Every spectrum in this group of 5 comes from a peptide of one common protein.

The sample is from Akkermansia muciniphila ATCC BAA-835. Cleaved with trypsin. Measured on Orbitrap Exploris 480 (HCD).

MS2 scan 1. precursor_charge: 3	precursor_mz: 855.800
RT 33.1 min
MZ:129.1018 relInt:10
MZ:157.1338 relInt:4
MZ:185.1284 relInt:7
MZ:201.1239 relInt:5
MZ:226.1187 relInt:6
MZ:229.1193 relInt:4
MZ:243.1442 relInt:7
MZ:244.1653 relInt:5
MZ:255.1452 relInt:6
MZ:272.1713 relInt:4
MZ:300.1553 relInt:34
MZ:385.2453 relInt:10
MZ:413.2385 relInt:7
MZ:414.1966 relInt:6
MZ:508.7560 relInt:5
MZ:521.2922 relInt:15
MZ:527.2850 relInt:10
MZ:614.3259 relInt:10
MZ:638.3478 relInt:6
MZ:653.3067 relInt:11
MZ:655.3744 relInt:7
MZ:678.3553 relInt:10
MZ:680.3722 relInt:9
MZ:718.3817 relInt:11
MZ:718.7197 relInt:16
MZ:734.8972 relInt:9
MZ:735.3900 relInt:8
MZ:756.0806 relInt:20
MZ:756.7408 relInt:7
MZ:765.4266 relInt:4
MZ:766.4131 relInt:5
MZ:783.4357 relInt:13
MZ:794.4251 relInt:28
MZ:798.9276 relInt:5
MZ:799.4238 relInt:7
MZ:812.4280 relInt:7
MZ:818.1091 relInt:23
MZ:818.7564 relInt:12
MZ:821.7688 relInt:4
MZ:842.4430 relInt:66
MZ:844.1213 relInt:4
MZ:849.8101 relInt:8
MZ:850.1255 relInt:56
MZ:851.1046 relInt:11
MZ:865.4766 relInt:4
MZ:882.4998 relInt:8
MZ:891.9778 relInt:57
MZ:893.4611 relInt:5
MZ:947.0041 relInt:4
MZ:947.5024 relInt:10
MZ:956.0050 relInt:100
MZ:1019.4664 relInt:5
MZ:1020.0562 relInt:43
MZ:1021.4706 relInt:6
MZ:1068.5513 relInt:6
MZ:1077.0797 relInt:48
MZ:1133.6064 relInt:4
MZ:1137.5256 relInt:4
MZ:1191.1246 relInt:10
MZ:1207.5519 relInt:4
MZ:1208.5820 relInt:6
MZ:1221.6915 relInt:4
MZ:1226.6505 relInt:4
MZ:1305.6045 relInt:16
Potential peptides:
* IADLNKQVSQLQGEVREVASQPR - firm
Fragment matches: 272.1713 = y2, 521.2922 = y9^2, 614.3259 = y11^2, 678.3553 = y12^2, 734.8972 = y13^2, 798.9276 = y14^2, 842.4430 = y15^2, 891.9778 = y16^2, 956.0050 = y17^2, 1020.0562 = y18^2, 1077.0797 = y19^2, 1133.6064 = y20^2, 756.0806 = y20^3, 1191.1246 = y21^2, 794.4251 = y21^3, 1226.6505 = y22^2, 185.1284 = b2, 300.1553 = b3, 413.2385 = b4, 527.2850 = b5, 655.3744 = b6, 783.4357 = b7, 882.4998 = b8, 255.1452 = y2-NH3, 947.0041 = y17-H2O^2, 947.5024 = y17-NH3^2, 1068.5513 = y19-NH3^2, 638.3478 = b6-NH3, 765.4266 = b7-H2O, 766.4131 = b7-NH3, 865.4766 = b8-NH3, 157.1338 = a2, 385.2453 = a4, 850.1255 = precursor-NH3^3, 201.1239 = int(DL-CO), 226.1187 = int(QP), 229.1193 = int(DL), 243.1442 = int(NK), 414.1966 = int(ADLN), 799.4238 = y14^2+i

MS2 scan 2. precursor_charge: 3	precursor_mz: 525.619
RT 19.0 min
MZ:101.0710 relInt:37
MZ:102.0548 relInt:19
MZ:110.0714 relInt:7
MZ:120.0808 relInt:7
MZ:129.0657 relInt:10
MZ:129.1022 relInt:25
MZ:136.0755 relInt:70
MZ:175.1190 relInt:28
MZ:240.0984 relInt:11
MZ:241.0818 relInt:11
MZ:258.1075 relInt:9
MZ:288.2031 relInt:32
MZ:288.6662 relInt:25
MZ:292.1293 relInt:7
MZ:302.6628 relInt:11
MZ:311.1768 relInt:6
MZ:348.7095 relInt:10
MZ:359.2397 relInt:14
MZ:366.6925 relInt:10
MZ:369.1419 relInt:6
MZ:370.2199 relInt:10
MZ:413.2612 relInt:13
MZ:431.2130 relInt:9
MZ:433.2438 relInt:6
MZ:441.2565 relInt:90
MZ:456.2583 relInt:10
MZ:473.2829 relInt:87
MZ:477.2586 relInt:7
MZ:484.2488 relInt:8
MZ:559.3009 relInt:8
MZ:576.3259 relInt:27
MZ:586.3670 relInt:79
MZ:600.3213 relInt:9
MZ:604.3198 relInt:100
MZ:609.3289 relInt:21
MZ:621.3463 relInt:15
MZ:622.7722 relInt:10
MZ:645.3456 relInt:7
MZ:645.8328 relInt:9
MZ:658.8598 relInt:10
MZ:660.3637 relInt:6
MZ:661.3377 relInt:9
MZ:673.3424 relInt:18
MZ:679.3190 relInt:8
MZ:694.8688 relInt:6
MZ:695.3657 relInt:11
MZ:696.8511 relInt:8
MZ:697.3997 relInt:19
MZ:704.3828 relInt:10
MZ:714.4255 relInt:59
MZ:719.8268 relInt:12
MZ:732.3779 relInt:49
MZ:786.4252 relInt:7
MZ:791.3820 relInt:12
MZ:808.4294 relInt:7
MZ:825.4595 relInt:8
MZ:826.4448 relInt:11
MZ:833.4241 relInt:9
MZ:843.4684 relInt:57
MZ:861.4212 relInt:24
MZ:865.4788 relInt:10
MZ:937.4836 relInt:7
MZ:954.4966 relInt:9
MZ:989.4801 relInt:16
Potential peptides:
* ARAAAYQEQINAIR - firm
Fragment matches: 175.1190 = y1, 288.2031 = y2, 359.2397 = y3, 473.2829 = y4, 586.3670 = y5, 714.4255 = y6, 843.4684 = y7, 370.2199 = b4, 441.2565 = b5, 604.3198 = b6, 302.6628 = b6^2, 732.3779 = b7, 366.6925 = b7^2, 861.4212 = b8, 431.2130 = b8^2, 989.4801 = b9, 456.2583 = y4-NH3, 697.3997 = y6-NH3, 825.4595 = y7-H2O, 826.4448 = y7-NH3, 954.4966 = y8-NH3, 477.2586 = y8-H2O^2, 413.2612 = a5, 576.3259 = a6, 704.3828 = a7, 833.4241 = a8, 240.0984 = int(QE-H2O), 258.1075 = int(QE), 292.1293 = int(YQ), 101.0710 = immonium Q, 102.0548 = immonium E, 136.0755 = immonium Y
Another precursor seems to contribute: NHPPLNLVEATQKKEDIR, charge 4, m/z 526.29; its peaks: 559.3009 = b5, 660.3637 = y5, 673.3424 = b6, 786.4252 = b7

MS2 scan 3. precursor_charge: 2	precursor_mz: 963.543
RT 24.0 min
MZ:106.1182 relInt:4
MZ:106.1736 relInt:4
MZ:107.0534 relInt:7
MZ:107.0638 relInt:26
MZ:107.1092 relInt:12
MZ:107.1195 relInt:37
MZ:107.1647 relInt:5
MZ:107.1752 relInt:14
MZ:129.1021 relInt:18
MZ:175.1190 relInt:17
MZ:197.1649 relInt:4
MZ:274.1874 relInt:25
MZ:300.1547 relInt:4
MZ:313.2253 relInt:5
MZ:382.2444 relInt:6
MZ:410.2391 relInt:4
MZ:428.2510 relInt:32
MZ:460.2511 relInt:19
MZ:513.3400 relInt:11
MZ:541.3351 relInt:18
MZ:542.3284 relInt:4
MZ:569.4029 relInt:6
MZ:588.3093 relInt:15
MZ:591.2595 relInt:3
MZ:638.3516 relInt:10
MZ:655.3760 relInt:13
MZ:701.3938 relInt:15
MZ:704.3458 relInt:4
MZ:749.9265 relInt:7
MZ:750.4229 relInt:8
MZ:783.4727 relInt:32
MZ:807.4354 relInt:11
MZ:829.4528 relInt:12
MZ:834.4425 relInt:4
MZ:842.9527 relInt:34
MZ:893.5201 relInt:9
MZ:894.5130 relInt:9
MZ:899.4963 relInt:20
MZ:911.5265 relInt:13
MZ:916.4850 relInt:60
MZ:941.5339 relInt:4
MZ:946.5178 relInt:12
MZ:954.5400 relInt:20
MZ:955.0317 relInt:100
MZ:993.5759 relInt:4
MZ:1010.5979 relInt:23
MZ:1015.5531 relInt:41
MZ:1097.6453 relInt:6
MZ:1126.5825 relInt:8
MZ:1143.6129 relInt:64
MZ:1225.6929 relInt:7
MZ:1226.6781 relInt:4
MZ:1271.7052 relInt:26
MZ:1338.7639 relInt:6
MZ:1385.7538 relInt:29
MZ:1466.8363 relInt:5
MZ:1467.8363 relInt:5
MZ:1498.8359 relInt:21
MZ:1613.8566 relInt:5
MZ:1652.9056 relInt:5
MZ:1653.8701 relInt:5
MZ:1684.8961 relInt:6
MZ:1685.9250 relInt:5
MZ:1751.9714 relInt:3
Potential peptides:
* KIADLNKQVSQLQGEVR - firm
Fragment matches: 175.1190 = y1, 274.1874 = y2, 460.2511 = y4, 588.3093 = y5, 701.3938 = y6, 829.4528 = y7, 916.4850 = y8, 1015.5531 = y9, 1143.6129 = y10, 1271.7052 = y11, 1385.7538 = y12, 1498.8359 = y13, 749.9265 = y13^2, 1613.8566 = y14, 807.4354 = y14^2, 1684.8961 = y15, 842.9527 = y15^2, 899.4963 = y16^2, 313.2253 = b3, 428.2510 = b4, 541.3351 = b5, 655.3760 = b6, 783.4727 = b7, 911.5265 = b8, 1010.5979 = b9, 1225.6929 = b11, 1338.7639 = b12, 1466.8363 = b13, 1652.9056 = b15, 1751.9714 = b16, 1126.5825 = y10-NH3, 834.4425 = y15-NH3^2, 410.2391 = b4-H2O, 638.3516 = b6-NH3, 893.5201 = b8-H2O, 894.5130 = b8-NH3, 993.5759 = b9-NH3, 513.3400 = a5, 954.5400 = precursor-H2O^2, 955.0317 = precursor-NH3^2, 300.1547 = int(IAD), 750.4229 = y13^2+i, 1467.8363 = b13+i

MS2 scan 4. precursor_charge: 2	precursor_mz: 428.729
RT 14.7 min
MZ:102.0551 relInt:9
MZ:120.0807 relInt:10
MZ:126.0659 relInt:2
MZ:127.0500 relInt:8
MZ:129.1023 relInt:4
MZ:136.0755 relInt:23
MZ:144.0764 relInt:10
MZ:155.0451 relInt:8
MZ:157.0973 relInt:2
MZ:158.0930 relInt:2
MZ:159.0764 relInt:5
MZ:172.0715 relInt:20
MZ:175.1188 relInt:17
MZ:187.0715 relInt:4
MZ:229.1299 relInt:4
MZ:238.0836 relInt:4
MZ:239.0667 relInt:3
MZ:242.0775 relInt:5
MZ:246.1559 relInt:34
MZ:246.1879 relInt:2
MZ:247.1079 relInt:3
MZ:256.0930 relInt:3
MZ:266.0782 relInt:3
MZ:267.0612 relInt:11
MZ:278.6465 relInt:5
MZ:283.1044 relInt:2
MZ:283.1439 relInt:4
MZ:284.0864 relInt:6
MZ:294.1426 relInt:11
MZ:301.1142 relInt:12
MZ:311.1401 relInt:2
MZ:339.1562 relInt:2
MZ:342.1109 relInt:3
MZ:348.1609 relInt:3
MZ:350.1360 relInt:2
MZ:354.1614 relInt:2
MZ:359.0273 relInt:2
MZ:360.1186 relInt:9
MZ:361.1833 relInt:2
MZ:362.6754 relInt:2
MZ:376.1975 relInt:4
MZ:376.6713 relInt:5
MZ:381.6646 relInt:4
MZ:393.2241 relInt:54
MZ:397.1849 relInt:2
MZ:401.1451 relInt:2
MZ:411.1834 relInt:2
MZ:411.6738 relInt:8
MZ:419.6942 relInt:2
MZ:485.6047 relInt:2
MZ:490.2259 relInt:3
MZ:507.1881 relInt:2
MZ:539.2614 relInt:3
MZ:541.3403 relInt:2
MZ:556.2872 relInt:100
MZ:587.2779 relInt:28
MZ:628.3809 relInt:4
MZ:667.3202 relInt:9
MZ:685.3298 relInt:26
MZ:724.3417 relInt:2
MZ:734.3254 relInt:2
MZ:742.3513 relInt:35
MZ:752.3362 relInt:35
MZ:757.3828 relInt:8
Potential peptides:
* VGLPEDAR - firm
Fragment matches: 175.1188 = y1, 246.1559 = y2, 361.1833 = y3, 490.2259 = y4, 587.2779 = y5, 294.1426 = y5^2, 757.3828 = y7, 157.0973 = b2, 158.0930 = y1-NH3, 229.1299 = y2-NH3, 129.1023 = a2, 102.0551 = immonium E
Another precursor seems to contribute: NGEYFAR, charge 2, m/z 428.70; its peaks: 172.0715 = b2, 301.1142 = b3, 393.2241 = y3, 556.2872 = y4, 685.3298 = y5, 742.3513 = y6

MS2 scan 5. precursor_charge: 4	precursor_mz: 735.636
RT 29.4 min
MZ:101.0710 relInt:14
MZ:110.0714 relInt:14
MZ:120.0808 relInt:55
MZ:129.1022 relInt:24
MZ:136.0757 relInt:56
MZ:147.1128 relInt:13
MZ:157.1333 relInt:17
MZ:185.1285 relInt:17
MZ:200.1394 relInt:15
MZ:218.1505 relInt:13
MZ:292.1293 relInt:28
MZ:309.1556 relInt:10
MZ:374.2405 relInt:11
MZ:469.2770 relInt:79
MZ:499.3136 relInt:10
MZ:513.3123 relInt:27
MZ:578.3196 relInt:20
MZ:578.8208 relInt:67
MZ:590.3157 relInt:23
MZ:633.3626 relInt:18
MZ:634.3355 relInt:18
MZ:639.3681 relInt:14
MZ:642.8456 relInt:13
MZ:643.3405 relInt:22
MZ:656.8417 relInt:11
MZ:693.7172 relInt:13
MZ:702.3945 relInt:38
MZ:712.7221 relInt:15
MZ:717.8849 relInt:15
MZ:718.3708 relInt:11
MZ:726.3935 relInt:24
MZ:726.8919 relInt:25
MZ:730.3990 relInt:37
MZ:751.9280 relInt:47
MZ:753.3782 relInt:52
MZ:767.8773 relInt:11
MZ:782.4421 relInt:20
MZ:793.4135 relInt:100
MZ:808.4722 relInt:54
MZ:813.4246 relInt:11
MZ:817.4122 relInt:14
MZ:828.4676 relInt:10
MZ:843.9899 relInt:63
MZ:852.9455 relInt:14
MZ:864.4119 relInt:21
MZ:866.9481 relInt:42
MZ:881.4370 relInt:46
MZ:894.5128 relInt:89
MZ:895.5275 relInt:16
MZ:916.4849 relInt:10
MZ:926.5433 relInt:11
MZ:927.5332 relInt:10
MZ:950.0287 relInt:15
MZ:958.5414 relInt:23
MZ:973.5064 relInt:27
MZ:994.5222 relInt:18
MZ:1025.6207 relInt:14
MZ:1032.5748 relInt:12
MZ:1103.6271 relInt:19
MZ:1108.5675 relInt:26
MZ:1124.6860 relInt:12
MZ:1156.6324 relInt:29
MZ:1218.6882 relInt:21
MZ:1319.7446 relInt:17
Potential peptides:
* SGRVLKDAVVVSSGDDFVNIQYTDGVAK - firm
Fragment matches: 147.1128 = y1, 218.1505 = y2, 374.2405 = y4, 590.3157 = y6, 753.3782 = y7, 881.4370 = y8, 994.5222 = y9, 1108.5675 = y10, 513.3123 = b5, 926.5433 = b9, 1025.6207 = b10, 1124.6860 = b11, 793.4135 = b16^2, 866.9481 = b17^2, 916.4849 = b18^2, 973.5064 = b19^2, 129.1022 = y1-H2O, 200.1394 = y2-H2O, 864.4119 = y8-NH3, 726.8919 = b15-H2O^2, 101.0710 = immonium Q, 120.0808 = immonium F, 136.0757 = immonium Y
Another precursor seems to contribute: AGYQTAIVGKWHLEAIPPGAK, charge 3, m/z 736.41; its peaks: 292.1293 = b3, 469.2770 = y5, 782.4421 = y8, 895.5275 = y9

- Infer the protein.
  Uncharacterized protein (Amuc_1426, B2UKX5).

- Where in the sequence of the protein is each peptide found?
  SGRVLKDAVVVSSGDDFVNIQYTDGVAK (26-53), VGLPEDAR (155-162), ARAAAYQEQINAIR (166-179), KIADLNKQVSQLQGEVR (206-222), IADLNKQVSQLQGEVREVASQPR (207-229).

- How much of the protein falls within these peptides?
  In residues: 74 of 277, or 27%.